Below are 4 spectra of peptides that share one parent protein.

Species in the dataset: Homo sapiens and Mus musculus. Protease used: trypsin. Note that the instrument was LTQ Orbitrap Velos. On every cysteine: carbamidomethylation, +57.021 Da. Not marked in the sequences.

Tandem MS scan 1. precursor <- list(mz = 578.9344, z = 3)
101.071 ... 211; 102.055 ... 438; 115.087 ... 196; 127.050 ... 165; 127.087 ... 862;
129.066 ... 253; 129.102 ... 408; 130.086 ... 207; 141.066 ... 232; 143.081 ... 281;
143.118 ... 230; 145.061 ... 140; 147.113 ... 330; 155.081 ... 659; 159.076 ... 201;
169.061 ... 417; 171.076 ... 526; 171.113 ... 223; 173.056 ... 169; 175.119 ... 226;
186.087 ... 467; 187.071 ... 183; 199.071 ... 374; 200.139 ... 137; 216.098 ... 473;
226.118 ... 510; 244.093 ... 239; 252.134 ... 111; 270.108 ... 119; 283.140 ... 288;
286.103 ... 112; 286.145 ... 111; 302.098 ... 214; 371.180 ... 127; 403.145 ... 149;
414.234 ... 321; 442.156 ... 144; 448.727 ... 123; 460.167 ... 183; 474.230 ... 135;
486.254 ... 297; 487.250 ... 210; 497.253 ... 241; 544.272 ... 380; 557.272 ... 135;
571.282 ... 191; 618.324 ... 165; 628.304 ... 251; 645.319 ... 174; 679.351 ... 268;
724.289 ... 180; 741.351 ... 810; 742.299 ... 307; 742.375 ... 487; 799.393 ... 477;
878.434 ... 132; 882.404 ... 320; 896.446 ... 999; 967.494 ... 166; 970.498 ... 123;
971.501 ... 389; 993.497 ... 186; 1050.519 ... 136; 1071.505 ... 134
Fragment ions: y1 (147.11), y5 (487.25), y6 (544.27), y7 (645.32), y8 (742.38), y9 (799.39), y10 (896.45), y10++ (448.73), y11 (993.50), y11++ (497.25), y12 (1050.52), b2 (173.06), b3 (302.10), b4 (403.15), b5 (460.17), b8 (742.30), y1-H2O (129.10), y1-NH3 (130.09), y10-H2O (878.43), b5-H2O (442.16), b8-H2O (724.29), a2 (145.06), internal GPA (226.12), internal AGD (244.09), internal GPP (252.13), internal GPQ (283.14), imm Q (101.07), imm E (102.06)
Ranked matches:
1. N[+0.9840]GETGPQGPPGPTGPAGDK (95%)

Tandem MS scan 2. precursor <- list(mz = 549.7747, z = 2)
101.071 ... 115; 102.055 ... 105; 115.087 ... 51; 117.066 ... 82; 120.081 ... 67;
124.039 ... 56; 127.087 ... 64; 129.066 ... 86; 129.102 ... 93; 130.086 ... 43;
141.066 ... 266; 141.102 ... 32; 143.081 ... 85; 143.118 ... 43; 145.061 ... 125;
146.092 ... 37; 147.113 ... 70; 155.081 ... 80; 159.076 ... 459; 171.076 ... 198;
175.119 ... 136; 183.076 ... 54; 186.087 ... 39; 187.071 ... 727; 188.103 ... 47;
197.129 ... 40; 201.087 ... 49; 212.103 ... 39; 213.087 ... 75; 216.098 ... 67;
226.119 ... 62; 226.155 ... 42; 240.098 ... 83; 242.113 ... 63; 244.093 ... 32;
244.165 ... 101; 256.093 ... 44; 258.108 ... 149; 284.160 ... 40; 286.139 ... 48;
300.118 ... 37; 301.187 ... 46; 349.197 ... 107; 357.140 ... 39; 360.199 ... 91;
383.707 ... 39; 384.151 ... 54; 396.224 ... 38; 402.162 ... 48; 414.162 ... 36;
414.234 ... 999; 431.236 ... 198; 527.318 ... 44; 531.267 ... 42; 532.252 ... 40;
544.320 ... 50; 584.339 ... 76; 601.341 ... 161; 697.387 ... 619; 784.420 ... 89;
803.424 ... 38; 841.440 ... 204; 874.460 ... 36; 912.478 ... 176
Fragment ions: y1 (147.11), y2 (244.17), y3 (301.19), y4 (414.23), y5 (527.32), y6 (584.34), y7 (697.39), y7++ (349.20), y8 (784.42), y9 (841.44), y10 (912.48), b2 (187.07), b3 (258.11), b5 (402.16), y1-H2O (129.10), y1-NH3 (130.09), y2-H2O (226.16), y3-NH3 (284.16), y4-H2O (396.22), y8-H2O++ (383.71), b3-H2O (240.10), b5-H2O (384.15), a2 (159.08), internal AG-CO (101.07), internal GS-CO (117.07), internal GP-CO (127.09), internal AG (129.07), internal P[+15.9949]G-CO (143.08), internal GS (145.06), internal GP (155.08), internal P[+15.9949]G (171.08), internal EA-H2O (183.08), internal EA (201.09), internal AGS (216.10), imm E (102.06)
Ranked matches:
1. GEAGSP[+15.9949]GIP[+15.9949]GPK (90%)

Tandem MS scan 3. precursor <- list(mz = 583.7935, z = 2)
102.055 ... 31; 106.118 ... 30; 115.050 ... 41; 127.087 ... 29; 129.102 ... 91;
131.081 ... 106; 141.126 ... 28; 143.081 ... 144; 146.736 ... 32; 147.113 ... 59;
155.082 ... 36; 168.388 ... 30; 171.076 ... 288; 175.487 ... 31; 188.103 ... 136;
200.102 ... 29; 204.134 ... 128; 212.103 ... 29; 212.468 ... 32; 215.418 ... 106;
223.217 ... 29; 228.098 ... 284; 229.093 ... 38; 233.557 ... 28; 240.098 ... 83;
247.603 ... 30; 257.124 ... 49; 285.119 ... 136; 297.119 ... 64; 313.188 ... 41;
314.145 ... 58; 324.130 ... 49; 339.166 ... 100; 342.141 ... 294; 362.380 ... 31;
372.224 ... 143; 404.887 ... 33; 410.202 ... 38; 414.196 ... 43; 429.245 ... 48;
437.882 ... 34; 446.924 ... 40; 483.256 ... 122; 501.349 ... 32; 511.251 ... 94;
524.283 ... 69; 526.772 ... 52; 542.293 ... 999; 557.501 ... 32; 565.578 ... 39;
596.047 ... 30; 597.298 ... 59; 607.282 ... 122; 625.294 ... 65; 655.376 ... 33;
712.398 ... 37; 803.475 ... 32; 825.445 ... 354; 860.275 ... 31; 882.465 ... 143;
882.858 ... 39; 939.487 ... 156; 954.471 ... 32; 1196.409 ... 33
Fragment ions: y1 (147.11), y2 (204.13), y4 (372.22), y5 (429.25), y6 (542.29), y7 (655.38), y8 (712.40), y9 (825.45), y10 (882.47), y11 (939.49), y12++ (526.77), b2 (115.05), b3 (228.10), b4 (285.12), b5 (342.14), b8 (625.29), y1-H2O (129.10), b5-H2O (324.13), b8-H2O (607.28), a3 (200.10), a4 (257.12), a5 (314.15), a8 (597.30), internal GP-CO (127.09), internal GP[+15.9949]-CO (143.08), internal GP (155.08), internal GP[+15.9949] (171.08), internal P[+15.9949]GPA (339.17), internal P[+15.9949]GGP[+15.9949]GL (511.25)
Ranked matches:
1. GGP[+15.9949]GGP[+15.9949]GLP[+15.9949]GPAGK (90%)

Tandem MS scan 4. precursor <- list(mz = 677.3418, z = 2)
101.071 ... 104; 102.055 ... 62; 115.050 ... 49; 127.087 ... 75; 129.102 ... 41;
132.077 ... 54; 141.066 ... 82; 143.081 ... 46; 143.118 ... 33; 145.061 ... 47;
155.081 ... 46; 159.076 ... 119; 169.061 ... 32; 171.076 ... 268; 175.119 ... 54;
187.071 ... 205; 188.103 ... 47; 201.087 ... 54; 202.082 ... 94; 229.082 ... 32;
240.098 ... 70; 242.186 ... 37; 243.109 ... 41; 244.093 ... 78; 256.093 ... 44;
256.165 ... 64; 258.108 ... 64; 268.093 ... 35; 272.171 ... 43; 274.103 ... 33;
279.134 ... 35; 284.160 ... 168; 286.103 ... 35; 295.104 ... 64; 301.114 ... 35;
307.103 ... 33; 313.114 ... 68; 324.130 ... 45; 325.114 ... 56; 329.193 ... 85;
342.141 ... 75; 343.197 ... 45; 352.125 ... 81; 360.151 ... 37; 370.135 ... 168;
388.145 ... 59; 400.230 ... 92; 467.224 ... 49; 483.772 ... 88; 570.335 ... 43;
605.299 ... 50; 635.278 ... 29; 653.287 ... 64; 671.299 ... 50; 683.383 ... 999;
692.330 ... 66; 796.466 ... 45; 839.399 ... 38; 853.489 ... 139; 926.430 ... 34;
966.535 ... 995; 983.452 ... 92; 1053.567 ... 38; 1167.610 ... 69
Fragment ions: y1 (175.12), y2 (272.17), y3 (329.19), y4 (400.23), y6 (570.34), y7 (683.38), y8 (796.47), y9 (853.49), y10 (966.54), y10++ (483.77), y11 (1053.57), y13 (1167.61), b2 (187.07), b3 (244.09), b4 (301.11), b5 (388.15), b8 (671.30), b2-H2O (169.06), b5-H2O (370.14), b8-H2O (653.29), a2 (159.08), a5 (360.15), internal GG (115.05), internal GP-CO (127.09), internal P[+15.9949]G-CO (143.08), internal GS (145.06), internal GP (155.08), internal P[+15.9949]G (171.08), internal SP[+15.9949] (201.09), internal GGS (202.08), internal GSP[+15.9949]-H2O (240.10), internal GSP[+15.9949] (258.11), internal P[+15.9949]GL (284.16), imm E (102.06)
Ranked matches:
1. GEGGSP[+15.9949]GLP[+15.9949]GIAGPR (90%)

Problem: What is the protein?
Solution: Collagen alpha-1(III) chain (Col3a1, P08121, Mus musculus).

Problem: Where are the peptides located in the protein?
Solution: GEAGSPGIPGPK (449-460), GGPGGPGLPGPAGK (596-609), NGETGPQGPPGPTGPAGDK (610-628), GEGGSPGLPGIAGPR (779-793).

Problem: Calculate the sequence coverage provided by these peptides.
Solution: 60/1464 residues (4%).